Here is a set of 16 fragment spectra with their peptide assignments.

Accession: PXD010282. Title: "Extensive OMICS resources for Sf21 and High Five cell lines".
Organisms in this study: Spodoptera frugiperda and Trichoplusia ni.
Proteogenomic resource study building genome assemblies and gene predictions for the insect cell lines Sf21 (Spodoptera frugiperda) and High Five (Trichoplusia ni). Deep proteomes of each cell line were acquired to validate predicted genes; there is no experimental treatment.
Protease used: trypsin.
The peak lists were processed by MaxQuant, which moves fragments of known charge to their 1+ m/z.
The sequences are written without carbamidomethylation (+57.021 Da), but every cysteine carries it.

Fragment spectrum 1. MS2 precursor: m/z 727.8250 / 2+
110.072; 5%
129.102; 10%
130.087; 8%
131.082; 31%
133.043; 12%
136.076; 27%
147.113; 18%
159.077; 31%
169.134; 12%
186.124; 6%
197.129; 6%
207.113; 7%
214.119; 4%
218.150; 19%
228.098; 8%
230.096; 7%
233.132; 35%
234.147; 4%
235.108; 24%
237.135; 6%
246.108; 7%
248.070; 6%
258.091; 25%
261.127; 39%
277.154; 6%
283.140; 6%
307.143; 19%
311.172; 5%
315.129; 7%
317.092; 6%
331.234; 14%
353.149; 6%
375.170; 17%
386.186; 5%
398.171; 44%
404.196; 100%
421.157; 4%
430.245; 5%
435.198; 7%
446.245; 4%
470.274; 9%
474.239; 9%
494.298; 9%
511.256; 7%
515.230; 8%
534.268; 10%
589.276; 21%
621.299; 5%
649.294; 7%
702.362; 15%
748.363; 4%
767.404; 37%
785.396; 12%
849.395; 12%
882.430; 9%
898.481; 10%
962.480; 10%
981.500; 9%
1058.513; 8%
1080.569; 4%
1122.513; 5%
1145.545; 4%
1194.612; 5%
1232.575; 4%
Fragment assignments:
129.102,y1-H2O+
130.087,y1-NH3+
131.082,a2+
133.043,immonium C(cam)
147.113,y1+
159.077,b2+
228.098,b3-H2O+
246.108,b3+
283.140,int GQP
307.143,y2+
315.129,b4-H2O+
386.186,y3-H2O+
404.196,y3+
421.157,int CLM(ox)
515.230,y4-NH3+
589.276,y5+
702.362,y6+
785.396,y7-CH4SO+
849.395,y7+
898.481,y8-CH4SO+
962.480,y8+
1058.513,y9-CH4SO+
1122.513,y9+
1145.545,y10-CH4SO+
1232.575,y11-CH4SO+
Leading candidate: SASSCLM(ox)LGQPCK
Estimated confidence: 0.99

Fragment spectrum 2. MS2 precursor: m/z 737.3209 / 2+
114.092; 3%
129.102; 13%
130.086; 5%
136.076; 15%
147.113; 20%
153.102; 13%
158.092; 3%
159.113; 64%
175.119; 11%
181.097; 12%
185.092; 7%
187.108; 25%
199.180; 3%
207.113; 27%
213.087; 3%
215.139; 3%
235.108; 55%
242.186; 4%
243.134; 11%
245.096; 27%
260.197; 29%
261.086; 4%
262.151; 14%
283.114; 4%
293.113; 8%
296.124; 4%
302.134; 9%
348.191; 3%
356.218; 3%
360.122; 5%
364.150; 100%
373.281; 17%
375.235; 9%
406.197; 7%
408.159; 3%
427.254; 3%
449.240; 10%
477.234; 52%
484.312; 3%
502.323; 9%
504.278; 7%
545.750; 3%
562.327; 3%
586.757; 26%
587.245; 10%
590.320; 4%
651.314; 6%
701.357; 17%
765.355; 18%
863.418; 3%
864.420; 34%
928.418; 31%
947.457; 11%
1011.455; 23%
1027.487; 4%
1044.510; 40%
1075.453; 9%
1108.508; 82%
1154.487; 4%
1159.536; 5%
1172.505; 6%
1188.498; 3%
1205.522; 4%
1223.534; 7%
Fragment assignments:
136.076,immonium Y
158.092,y1-NH3+
159.113,a2+
175.119,y1+
187.108,b2+
262.151,y2+
302.134,b3+
360.122,int DPM(ox)
375.235,y3+
408.159,int PM(ox)Y
504.278,y4+
586.757,y9++
651.314,y5+
701.357,y6-CH4SO+
765.355,y6+
864.420,y7-CH4SO+
928.418,y7+
1011.455,y8-CH4SO+
1075.453,y8+
1108.508,y9-CH4SO+
1154.487,y9-H2O+
1172.505,y9+
1223.534,y10-CH4SO+
Leading candidate: SVDPM(ox)YNM(ox)ELSR
Estimated confidence: 0.99

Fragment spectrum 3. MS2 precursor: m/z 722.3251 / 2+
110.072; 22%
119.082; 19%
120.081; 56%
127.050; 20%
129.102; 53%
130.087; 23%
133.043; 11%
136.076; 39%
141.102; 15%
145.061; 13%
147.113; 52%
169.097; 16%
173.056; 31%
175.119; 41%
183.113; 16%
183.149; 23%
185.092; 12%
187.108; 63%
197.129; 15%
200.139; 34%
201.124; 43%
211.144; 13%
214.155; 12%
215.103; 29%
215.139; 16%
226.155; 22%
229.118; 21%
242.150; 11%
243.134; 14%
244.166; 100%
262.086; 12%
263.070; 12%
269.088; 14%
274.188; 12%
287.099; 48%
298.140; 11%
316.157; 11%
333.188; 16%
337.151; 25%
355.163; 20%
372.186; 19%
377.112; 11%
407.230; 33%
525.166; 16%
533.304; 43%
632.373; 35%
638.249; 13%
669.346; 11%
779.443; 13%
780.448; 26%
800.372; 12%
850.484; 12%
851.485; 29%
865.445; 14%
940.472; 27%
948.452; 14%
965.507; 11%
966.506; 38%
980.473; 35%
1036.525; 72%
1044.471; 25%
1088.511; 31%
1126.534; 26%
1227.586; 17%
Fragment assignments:
120.081,immonium F
129.102,y1-H2O+
130.087,y1-NH3+
136.076,immonium Y
145.061,a2+
147.113,y1+
173.056,b2+
226.155,y2-H2O+
244.166,y2+
269.088,b3-H2O+
287.099,b3+
407.230,y3+
525.166,int DFDM(ox)
865.445,y7-CH4SO+
980.473,y8-CH4SO+
1044.471,y8+
Leading candidate: GDNIDFDM(ox)LYPK
Estimated confidence: 0.99

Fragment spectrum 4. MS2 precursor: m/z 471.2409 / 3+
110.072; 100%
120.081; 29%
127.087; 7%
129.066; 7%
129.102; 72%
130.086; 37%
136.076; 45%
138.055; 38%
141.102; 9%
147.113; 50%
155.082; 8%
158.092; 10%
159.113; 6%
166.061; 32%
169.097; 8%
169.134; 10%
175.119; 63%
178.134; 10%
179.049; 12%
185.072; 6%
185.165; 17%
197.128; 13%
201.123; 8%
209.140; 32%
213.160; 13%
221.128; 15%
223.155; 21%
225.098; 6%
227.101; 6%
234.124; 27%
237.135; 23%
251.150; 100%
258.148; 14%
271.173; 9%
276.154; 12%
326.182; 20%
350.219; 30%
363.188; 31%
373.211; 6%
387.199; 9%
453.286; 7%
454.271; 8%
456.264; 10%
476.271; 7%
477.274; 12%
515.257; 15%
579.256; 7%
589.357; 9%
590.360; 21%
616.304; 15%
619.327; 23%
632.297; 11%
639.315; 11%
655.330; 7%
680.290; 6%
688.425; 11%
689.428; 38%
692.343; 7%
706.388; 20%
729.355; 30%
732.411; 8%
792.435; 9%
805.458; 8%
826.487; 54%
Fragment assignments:
136.076,immonium Y
158.092,y1-NH3+
175.119,y1+
387.199,y3-CH4SO+
456.264,b4+
515.257,y4-CH4SO+
579.256,y4+
616.304,y5-CH4SO+
619.327,b5+
732.411,b6+
Leading candidate: KPVMYLTQEM(ox)R
Estimated confidence: 0.90

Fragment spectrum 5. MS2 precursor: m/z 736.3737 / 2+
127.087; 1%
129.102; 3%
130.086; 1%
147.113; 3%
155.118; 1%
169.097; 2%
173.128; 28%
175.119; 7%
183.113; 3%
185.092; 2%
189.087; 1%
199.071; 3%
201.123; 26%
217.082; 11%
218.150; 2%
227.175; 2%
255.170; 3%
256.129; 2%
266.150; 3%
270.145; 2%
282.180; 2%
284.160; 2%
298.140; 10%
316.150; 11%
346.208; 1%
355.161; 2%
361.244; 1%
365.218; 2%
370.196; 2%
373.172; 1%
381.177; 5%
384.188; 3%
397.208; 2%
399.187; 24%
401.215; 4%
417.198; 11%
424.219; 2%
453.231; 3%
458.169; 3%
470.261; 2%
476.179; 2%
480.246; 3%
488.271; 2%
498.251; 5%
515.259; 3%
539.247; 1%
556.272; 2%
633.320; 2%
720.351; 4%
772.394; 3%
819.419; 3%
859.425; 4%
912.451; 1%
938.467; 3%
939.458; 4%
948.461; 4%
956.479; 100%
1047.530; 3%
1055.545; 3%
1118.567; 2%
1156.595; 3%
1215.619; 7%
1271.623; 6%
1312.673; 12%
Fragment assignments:
173.128,a2+
175.119,y1+
183.113,b2-H2O+
185.092,int PS
189.087,int DT-CO
199.071,int DT-H2O
201.123,b2+
217.082,int DT
266.150,int VPS-H2O
284.160,int VPS
298.140,b3-H2O+
316.150,b3+
384.188,y3-NH3+
399.187,b4-H2O+
401.215,y3+
417.198,b4+
498.251,b5-H2O+
515.259,y4+
556.272,int PSGTVN
772.394,y7+
859.425,y8+
938.467,y9-H2O+
939.458,y9-NH3+
956.479,y9+
1055.545,y10+
1156.595,y11+
1271.623,y12+
Leading candidate: TVDTVPSGTVNPER
Estimated confidence: 0.99

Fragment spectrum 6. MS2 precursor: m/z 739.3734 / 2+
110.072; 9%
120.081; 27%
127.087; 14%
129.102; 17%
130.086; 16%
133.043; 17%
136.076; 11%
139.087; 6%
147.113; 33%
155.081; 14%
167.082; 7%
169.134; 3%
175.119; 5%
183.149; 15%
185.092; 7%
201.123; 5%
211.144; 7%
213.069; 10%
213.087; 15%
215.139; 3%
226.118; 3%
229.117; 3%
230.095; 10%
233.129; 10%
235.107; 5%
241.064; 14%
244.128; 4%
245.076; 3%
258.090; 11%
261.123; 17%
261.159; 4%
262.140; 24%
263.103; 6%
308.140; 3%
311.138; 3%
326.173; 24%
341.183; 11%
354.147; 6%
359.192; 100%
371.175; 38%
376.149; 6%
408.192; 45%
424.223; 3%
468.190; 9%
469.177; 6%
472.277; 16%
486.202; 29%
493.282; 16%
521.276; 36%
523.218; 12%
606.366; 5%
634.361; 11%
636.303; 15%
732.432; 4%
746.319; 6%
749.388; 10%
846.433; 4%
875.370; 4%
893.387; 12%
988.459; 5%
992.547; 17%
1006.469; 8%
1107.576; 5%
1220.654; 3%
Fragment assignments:
120.081,immonium F
129.102,y1-H2O+
130.086,y1-NH3+
133.043,a1+
136.076,immonium Y
147.113,y1+
183.149,int PL-CO
185.092,int DP-CO
201.123,int LD-CO
211.144,int PL
213.087,int DP
229.117,int LD
230.095,a2+
233.129,int PY-CO
244.128,y2-H2O+
258.090,b2+
261.123,int PY
261.159,int FI
262.140,y2+
311.138,int YF
326.173,int PLD
341.183,y3-H2O+
359.192,y3+
371.175,b3+
376.149,int DPY
408.192,int PYF
424.223,int YFI
468.190,b4-H2O+
472.277,y4+
486.202,b4+
521.276,int PYFI
523.218,int DPYF
634.361,int PYFII
732.432,y6+
746.319,b6+
875.370,b7-H2O+
893.387,b7+
988.459,b8-H2O+
992.547,y8+
1006.469,b8+
1107.576,y9+
1220.654,y10+
Leading candidate: CPLDPYFIIPDK
Estimated confidence: 0.99

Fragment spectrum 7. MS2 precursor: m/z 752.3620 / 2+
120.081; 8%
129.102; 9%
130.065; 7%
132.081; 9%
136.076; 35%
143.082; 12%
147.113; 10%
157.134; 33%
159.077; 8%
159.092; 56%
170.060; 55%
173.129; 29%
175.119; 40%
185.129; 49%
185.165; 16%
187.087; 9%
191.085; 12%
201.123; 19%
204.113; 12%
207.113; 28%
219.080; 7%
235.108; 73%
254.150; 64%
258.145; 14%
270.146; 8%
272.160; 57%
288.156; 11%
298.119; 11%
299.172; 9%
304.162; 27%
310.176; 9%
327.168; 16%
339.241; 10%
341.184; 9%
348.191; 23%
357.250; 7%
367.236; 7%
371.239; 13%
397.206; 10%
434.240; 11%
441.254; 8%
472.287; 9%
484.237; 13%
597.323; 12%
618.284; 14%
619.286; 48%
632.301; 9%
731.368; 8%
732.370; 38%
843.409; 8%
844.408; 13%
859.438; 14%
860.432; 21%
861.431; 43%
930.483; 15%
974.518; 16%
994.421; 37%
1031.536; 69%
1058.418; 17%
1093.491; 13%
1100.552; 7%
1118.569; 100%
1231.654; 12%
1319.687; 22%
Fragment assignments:
129.102,y1-H2O+
136.076,immonium Y
147.113,y1+
159.092,immonium W
298.119,b2-NH3+
310.176,y2+
397.206,y3+
484.237,y4+
597.323,y5+
Leading candidate: WQDTNYVLSSYK
Estimated confidence: 0.90

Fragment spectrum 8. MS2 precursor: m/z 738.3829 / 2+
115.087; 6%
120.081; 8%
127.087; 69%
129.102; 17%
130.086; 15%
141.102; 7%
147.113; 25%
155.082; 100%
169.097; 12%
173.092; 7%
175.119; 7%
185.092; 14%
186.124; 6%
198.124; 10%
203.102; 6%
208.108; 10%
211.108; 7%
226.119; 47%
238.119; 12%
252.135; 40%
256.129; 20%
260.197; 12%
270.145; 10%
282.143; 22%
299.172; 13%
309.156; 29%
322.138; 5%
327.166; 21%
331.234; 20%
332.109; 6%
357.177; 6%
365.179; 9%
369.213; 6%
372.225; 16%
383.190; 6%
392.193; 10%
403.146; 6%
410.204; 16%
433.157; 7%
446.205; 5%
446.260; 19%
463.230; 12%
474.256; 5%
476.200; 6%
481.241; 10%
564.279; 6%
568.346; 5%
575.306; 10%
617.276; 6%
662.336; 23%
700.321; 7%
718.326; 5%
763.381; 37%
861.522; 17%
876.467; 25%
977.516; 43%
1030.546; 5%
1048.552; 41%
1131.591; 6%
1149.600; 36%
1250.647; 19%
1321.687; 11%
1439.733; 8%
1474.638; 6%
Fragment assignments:
127.087,a2+
129.102,y1-H2O+
130.086,y1-NH3+
141.102,int PA-CO
147.113,y1+
155.082,b2+
169.097,int PA
173.092,int AT
185.092,int TT-H2O
198.124,a3+
203.102,int TT
208.108,b3-H2O+
226.119,b3+
252.135,int PAT-H2O
260.197,y2+
270.145,int PAT
299.172,a4+
309.156,b4-H2O+
327.166,b4+
331.234,y3+
332.109,int SED
403.146,int SEDA
410.204,b5-H2O+
433.157,int TSED
446.260,y4+
481.241,b6-H2O+
575.306,y5+
662.336,y6+
763.381,y7+
876.467,y8+
977.516,y9+
1030.546,y10-H2O+
1048.552,y10+
1131.591,y11-H2O+
1149.600,y11+
1250.647,y12+
1321.687,y13+
Leading candidate: GPATTATLTSEDALK
Estimated confidence: 0.99

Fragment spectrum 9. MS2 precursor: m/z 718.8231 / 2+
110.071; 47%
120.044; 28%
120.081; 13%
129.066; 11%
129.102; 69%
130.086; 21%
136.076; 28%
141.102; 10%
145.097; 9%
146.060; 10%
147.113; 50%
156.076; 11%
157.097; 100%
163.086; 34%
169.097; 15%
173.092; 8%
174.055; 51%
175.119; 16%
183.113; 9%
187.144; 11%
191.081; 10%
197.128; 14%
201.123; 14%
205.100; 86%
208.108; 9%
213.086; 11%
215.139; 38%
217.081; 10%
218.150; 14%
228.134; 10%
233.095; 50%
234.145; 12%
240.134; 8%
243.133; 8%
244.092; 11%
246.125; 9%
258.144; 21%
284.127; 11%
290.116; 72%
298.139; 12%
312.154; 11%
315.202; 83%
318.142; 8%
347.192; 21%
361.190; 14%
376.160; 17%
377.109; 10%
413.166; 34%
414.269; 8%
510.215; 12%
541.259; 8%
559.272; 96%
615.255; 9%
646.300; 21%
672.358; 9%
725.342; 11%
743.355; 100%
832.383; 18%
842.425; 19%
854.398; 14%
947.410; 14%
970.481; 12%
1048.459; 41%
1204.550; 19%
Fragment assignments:
129.102,y1-H2O+
130.086,y1-NH3+
147.113,y1+
205.100,a2+
233.095,b2+
258.144,y2-H2O+
290.116,b3+
347.192,y3+
377.109,int TDC
413.166,int PDAE
541.259,y5-H2O+
559.272,y5+
672.358,y6+
832.383,y7+
947.410,y8+
1048.459,y9+
1204.550,y11+
Leading candidate: TMGVTDCLPDAEK
Estimated confidence: 0.99

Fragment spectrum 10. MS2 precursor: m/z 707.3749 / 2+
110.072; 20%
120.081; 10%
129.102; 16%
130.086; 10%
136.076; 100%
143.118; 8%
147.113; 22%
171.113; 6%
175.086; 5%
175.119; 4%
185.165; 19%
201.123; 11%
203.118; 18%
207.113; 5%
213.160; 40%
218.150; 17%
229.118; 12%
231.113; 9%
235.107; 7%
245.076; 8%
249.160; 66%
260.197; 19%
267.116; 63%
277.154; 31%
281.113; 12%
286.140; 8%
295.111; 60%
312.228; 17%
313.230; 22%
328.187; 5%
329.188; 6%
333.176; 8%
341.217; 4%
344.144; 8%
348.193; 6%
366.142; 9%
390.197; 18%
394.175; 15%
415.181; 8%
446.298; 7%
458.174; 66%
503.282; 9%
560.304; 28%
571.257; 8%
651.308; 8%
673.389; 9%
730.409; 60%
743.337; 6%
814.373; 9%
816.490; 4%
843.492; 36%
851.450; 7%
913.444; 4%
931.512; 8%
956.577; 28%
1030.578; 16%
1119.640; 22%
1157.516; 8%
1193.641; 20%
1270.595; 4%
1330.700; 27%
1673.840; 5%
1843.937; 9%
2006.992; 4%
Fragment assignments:
120.081,immonium F
129.102,y1-H2O+
130.086,y1-NH3+
136.076,immonium Y
143.118,int IG-CO
147.113,y1+
171.113,int IG
201.123,y2-NH3+
218.150,y2+
231.113,b2-CH4SO+
249.160,int YL-CO
267.116,a2+
277.154,int YL
286.140,int LGD
295.111,b2+
333.176,y3+
341.217,int IGLG
390.197,y4+
394.175,b3-CH4SO+
458.174,b3+
503.282,y5+
560.304,y6+
571.257,b4+
673.389,y7+
730.409,y8+
843.492,y9+
956.577,y10+
1119.640,y11+
Leading candidate: M(ox)FYLIGLGLGDAK
Estimated confidence: 0.99

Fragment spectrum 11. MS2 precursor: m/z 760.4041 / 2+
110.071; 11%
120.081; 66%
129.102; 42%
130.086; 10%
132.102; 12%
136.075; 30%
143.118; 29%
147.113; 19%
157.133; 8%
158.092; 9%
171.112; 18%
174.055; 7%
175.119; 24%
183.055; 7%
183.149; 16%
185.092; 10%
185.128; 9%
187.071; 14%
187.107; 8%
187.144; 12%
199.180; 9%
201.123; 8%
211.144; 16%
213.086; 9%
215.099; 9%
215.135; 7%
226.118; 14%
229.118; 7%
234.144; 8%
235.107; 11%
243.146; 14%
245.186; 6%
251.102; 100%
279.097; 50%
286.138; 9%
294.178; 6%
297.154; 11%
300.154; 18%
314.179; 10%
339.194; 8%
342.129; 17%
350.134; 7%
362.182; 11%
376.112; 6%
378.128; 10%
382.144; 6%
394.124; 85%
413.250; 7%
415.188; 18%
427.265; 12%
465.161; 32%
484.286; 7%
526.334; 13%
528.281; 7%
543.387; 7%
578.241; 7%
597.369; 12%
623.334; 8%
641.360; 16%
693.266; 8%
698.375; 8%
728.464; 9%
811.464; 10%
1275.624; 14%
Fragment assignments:
132.102,y1+
136.075,immonium Y
245.186,y2+
251.102,a2+
279.097,b2+
286.138,int DVA
300.154,int DAL
314.179,int ANK
350.134,int YDA
376.112,b3-H2O+
394.124,b3+
413.250,int VANK
427.265,int ANKI
465.161,b4+
543.387,y5+
578.241,b5+
693.266,b6+
728.464,y7+
1275.624,b12+
Leading candidate: DYDALDVANKIGII
Estimated confidence: 0.99

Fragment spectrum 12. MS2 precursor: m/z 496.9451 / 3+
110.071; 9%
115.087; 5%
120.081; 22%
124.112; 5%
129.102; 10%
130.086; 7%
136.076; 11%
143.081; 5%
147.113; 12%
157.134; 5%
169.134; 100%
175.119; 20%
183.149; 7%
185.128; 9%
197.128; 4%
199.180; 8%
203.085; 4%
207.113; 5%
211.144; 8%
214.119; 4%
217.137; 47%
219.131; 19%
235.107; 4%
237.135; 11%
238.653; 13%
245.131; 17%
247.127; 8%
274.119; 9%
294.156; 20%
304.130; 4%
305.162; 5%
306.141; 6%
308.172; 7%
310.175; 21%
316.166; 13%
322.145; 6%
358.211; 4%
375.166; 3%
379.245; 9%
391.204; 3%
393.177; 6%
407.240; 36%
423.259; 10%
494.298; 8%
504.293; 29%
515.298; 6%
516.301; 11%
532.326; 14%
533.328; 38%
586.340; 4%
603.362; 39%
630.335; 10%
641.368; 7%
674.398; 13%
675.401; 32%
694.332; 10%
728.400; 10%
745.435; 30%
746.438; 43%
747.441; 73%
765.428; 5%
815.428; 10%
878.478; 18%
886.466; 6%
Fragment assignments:
110.071,immonium H
120.081,immonium F
129.102,y1-H2O+
130.086,y1-NH3+
136.076,immonium Y
147.113,y1+
237.135,b2+
294.156,b3+
308.172,int HGL
310.175,y2+
379.245,a4+
393.177,int ASSF
407.240,b4+
423.259,y3+
494.298,y4+
504.293,b5+
603.362,b6+
641.368,y5+
674.398,b7+
728.400,y6+
815.428,y7+
886.466,y8+
Leading candidate: VHGLPVASSFALYK
Estimated confidence: 0.99

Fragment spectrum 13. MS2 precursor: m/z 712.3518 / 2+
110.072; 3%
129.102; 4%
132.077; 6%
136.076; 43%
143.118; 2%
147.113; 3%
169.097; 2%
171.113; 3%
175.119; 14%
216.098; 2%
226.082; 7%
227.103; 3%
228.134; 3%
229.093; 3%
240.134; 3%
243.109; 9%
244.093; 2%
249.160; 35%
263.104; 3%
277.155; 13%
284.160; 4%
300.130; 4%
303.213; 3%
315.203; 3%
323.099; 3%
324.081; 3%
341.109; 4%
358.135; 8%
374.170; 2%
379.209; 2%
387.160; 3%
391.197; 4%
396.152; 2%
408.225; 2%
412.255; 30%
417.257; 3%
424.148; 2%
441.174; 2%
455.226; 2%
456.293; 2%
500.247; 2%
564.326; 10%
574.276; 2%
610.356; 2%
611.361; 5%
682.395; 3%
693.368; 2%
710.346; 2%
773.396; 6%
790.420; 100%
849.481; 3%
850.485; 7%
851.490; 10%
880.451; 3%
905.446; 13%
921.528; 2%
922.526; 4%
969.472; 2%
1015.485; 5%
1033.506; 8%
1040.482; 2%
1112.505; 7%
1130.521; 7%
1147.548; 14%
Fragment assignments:
136.076,immonium Y
175.119,y1+
216.098,int QD-CO
227.103,int PE
228.134,int LN
243.109,int NQ
244.093,int QD
249.160,a2+
277.155,b2+
303.213,y2+
358.135,int NQD
374.170,b3-NH3+
391.197,b3+
417.257,y3+
564.326,y4+
574.276,y9++
693.368,y5+
773.396,y6-NH3+
790.420,y6+
905.446,y7+
1033.506,y8+
1130.521,y9-NH3+
1147.548,y9+
Leading candidate: YLNQDPEFNKR
Estimated confidence: 0.99

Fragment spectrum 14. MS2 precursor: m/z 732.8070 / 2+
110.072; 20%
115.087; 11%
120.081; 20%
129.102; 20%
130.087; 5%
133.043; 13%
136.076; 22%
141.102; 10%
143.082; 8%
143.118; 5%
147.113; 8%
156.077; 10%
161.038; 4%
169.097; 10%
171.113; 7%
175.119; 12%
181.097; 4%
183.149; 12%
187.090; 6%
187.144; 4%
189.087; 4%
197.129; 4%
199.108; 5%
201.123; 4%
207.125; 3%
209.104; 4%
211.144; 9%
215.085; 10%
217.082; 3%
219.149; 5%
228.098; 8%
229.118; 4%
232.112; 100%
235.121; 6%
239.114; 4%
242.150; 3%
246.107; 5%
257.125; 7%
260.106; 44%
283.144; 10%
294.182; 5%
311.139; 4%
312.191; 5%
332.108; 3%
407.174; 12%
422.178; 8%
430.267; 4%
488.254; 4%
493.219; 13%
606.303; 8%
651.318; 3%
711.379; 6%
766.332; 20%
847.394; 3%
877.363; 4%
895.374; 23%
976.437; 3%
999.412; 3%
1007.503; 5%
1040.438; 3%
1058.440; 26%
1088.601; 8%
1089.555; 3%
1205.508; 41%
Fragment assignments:
120.081,immonium F
133.043,a1+
136.076,immonium Y
175.119,y1+
232.112,a2+
260.106,b2+
283.144,int FY-CO
311.139,int FY
407.174,b3+
422.178,y3+
493.219,y4+
606.303,y5+
766.332,y6+
877.363,y7-H2O+
895.374,y7+
1040.438,y8-H2O+
1058.440,y8+
1205.508,y9+
Leading candidate: CVFYECIASCR
Estimated confidence: 0.99

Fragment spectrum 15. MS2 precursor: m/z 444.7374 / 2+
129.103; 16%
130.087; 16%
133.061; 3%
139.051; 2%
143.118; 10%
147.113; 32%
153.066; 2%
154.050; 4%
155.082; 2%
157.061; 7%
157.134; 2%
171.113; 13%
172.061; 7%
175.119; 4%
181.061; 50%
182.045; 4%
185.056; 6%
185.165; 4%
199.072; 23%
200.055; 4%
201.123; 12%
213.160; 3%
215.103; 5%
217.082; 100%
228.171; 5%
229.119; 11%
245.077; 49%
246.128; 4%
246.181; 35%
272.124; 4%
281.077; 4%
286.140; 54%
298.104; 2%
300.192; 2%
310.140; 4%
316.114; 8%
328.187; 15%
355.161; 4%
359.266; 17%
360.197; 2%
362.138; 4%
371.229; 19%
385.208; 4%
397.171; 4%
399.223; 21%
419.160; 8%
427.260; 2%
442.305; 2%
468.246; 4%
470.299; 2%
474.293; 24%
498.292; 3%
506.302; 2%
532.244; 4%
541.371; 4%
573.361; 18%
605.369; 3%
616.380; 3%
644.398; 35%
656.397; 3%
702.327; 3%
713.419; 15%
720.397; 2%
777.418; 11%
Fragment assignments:
129.103,y1-H2O+
130.087,y1-NH3+
143.118,int AV-CO
147.113,y1+
171.113,int AV
185.165,int IV-CO
201.123,int DI-CO
213.160,int IV
215.103,int VD
217.082,a2+
228.171,y2-H2O+
229.119,int DI
245.077,b2+
246.181,y2+
286.140,int AVD
298.104,b3-H2O+
316.114,b3+
328.187,int VDI
359.266,y3+
397.171,b4-H2O+
399.223,int AVDI
474.293,y4+
573.361,y5+
644.398,y6+
Leading candidate: DEAVDIVK
Estimated confidence: 0.99

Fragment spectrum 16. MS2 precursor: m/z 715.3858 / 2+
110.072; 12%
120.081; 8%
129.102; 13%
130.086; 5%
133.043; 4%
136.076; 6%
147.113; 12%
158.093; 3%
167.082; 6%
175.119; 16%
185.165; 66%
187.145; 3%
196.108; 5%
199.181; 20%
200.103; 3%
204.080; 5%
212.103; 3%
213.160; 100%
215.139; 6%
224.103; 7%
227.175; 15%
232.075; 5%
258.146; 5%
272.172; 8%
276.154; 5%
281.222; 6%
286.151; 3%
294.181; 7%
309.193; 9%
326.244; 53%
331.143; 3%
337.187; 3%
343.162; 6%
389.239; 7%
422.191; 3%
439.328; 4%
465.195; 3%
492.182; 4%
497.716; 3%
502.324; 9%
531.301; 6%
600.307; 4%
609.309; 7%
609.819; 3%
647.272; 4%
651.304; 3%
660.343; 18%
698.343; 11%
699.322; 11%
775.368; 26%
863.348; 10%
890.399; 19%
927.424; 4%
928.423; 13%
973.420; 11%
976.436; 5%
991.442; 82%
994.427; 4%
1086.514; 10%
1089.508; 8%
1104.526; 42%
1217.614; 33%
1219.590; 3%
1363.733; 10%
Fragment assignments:
129.102,y1-H2O+
130.086,y1-NH3+
147.113,y1+
185.165,a2+
187.145,int LT-CO
199.181,int LL-CO
213.160,b2+
215.139,int LT
227.175,int LL
326.244,b3+
439.328,b4+
531.301,y4+
600.307,y10-H2O++
609.309,y10++
660.343,y5+
775.368,y6+
890.399,y7+
991.442,y8+
1086.514,y9-H2O+
1104.526,y9+
1217.614,y10+
Leading candidate: IVLLTDDENNRK
Estimated confidence: 0.99